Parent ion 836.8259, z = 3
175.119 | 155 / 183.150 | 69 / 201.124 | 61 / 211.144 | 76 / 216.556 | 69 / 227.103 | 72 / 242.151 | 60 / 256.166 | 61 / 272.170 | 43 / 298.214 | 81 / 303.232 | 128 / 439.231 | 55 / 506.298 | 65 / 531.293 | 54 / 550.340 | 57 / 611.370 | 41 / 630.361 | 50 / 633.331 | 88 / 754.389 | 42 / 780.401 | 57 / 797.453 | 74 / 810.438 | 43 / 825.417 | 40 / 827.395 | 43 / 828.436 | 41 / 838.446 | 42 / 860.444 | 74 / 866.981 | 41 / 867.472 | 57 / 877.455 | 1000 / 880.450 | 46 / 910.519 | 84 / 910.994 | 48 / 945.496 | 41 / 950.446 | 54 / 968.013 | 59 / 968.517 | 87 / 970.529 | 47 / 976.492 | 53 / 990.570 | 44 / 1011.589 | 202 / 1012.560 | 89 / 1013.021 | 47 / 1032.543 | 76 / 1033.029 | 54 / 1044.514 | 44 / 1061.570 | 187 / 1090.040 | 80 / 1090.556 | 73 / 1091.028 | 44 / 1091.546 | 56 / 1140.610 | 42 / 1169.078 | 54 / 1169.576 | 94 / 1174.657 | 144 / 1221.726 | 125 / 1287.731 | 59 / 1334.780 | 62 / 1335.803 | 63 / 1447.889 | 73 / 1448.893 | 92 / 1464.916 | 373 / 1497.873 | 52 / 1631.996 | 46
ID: REVEVK[+56.0262]LTPLILK[+56.0262]PFGNSISR
ID confidence: 0.85
Competing matches: nothing close
Modifications: propionylation on K6 and propionylation on K13
Precursor error: +3.3 ppm
Protein: Delta(14)-sterol reductase LBR (LBR, Q14739)
Protein's organism: Homo sapiens
Measured neutral mass: 2507.456 Da
Matched peaks: 175.119 is y1; 183.150 is int. PL-CO; 201.124 is int. SI; 211.144 is int. PL; 298.214 is int. K[+56.0262]L; 439.231 is y8(2+); 506.298 is b8(2+); 531.293 is y9(2+); 611.370 is b10(2+); 633.331 is y6; 780.401 is y7; 797.453 is b6; 877.455 is y8; 910.519 is b7; 1011.589 is b8; 1061.570 is y9; 1174.657 is y10; 1221.726 is b10; 1287.731 is y11; 1334.780 is b11; 1447.889 is b12; 1448.893 is b12 M+1; 1497.873 is y13; 1631.996 is b13

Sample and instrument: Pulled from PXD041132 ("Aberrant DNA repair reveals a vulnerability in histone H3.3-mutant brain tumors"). The sample under study is from Homo sapiens. Sample conditions: strain: U2OS; material: cells (histone gel bands from total extract). Proteins were proteolysed with trypsin. Acquisition: HCD on Q Exactive HF.